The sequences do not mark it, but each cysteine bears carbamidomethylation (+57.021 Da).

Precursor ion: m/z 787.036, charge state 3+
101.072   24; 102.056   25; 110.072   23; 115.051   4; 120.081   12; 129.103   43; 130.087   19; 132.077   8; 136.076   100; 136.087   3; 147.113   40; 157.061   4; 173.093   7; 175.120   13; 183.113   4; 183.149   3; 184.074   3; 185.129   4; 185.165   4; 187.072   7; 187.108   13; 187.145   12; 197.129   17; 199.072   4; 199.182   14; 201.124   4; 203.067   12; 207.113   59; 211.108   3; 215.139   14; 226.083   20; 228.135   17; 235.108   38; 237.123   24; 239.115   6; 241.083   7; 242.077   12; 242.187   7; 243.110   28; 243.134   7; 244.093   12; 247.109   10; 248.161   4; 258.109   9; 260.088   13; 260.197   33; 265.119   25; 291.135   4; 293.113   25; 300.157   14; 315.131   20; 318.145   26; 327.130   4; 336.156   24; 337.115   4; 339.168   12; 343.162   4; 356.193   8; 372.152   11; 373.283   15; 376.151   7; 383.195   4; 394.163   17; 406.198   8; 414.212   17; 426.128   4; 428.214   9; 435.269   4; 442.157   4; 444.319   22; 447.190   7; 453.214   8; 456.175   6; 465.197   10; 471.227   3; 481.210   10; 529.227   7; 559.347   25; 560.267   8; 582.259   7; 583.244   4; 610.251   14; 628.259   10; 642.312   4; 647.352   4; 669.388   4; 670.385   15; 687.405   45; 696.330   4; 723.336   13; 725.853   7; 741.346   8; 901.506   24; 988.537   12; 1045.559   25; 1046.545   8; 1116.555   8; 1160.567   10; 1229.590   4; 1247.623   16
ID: YATYELNQESDGSDVQDALLK
Match probability: 99%
Modified residues: none | Elemental formula: C101H155N25O40 | Calculated mass: 2358.0863 Da | Bonds covered: 15 of 20 | Protein: Glutaredoxin (NCU01219, Q1K830) | Neutral mass: 2358.086 Da
Labelled peaks:
101.072	immonium Q
102.056	immonium E
129.103	y1-H2O
130.087	y1-NH3
136.076	immonium Y
147.113	y1
173.093	int. AT
185.129	int. AL
187.072	int. DA
187.145	y3++
203.067	int. SD
207.113	a2
215.139	int. EL-CO
228.135	int. LN
235.108	b2
237.123	int. TY-CO
242.077	int. SDG-H2O
242.187	y2-H2O
243.110	int. NQ
243.134	int. EL
244.093	int. QD
247.109	int. TY-H2O
258.109	int. QE
260.088	int. SDG
260.197	y2
265.119	int. TY
293.113	int. YE
300.157	int. DAL
315.131	int. QDA
318.145	b3-H2O
336.156	b3
343.162	int. DVQ
356.193	int. LNQ
372.152	int. NQE
373.283	y3
376.151	int. TYE-H2O
394.163	int. TYE
406.198	int. YEL
428.214	int. QDAL
444.319	y4
465.197	int. ATYE
481.210	b4-H2O
559.347	y5
610.251	b5-H2O
628.259	b5
669.388	y6-H2O
670.385	y6-NH3
687.405	y6
723.336	b6-H2O
741.346	b6
901.506	y8
988.537	y9
1045.559	y10
1160.567	y11
1229.590	y12-H2O
1247.623	y12

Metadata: organism=Neurospora crassa. Experimental condition: strain: FGSC 2489; genotype: wild type; medium: Vogel's salts, pre-grown on 2% sucrose; treatment: D-xylose; dose: 2 mM; time: 2 minute. enzyme=trypsin. The measurements were made on Q Exactive.